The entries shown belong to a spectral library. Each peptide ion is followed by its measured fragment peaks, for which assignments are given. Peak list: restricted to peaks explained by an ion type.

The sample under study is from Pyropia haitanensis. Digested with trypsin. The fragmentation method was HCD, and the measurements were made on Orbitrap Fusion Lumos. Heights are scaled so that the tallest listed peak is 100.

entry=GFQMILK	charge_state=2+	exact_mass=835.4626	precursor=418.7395
mass|I %|Annotation
632.391|18|y5+
615.368|23|y5-NH3+
504.329|16|y4+
486.284|3|internal QMIL
464.205|2|b4+
373.286|10|y3+
373.193|17|internal QMI
333.160|6|b3+
260.199|31|y2+
260.108|20|internal QM
245.133|9|internal MI
242.188|4|y2-H2O+
217.138|8|internal MI-CO
205.096|8|b2+
177.103|100|a2+
147.113|24|y1+
130.086|10|y1-NH3+
120.081|69|immonium F
104.053|4|immonium M
Assignment confidence: 98%

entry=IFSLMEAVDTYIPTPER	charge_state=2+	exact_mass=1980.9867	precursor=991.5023
mass|I %|Annotation
1721.814|29|y15+
1521.725|71|y13+
1390.697|62|y12+
1261.660|61|y11+
1190.596|71|y10+
1091.542|94|y9+
976.506|69|y8+
599.321|100|y5+
401.214|26|y3+
384.180|15|y3-NH3+
348.196|25|b3+
330.185|35|b3-H2O+
261.160|29|b2+
245.130|16|internal LM
233.166|29|a2+
175.119|29|y1+
Assignment confidence: 99%

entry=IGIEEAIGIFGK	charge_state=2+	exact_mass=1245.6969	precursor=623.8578
mass|I %|Annotation
1133.625|100|y11+
963.522|82|y9+
705.437|47|y7+
634.389|46|y6+
521.308|56|y5+
351.203|96|y3+
204.134|48|y2+
171.114|70|b2+
120.081|63|immonium F
Assignment confidence: 99%

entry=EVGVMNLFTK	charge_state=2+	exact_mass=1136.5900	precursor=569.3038
mass|I %|Annotation
909.488|100|y8+
753.400|99|y6+
622.361|35|y5+
508.310|16|y4+
395.232|27|y3+
367.197|14|b4-H2O+
286.140|12|b3+
248.160|23|y2+
246.093|17|internal MN
229.118|10|b2+
211.108|14|b2-H2O+
201.123|84|a2+
147.111|16|y1+
129.101|40|y1-H2O+
120.081|20|immonium F
Assignment confidence: 99%

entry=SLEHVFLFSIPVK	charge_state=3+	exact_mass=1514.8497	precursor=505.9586
mass|I %|Annotation
826.443|22|b7+
803.511|12|y7+
713.367|48|b6+
690.422|36|y6+
566.297|41|b5+
543.354|38|y5+
538.304|12|a5+
467.229|26|b4+
456.321|7|y4+
439.231|6|a4+
343.234|100|y3+
325.224|5|y3-H2O+
267.111|12|internal EH
246.186|6|y2+
237.136|5|internal HV
201.123|7|b2+
197.130|12|internal PV
173.128|38|a2+
147.112|24|y1+
130.086|8|y1-NH3+
129.102|6|y1-H2O+
Assignment confidence: 99%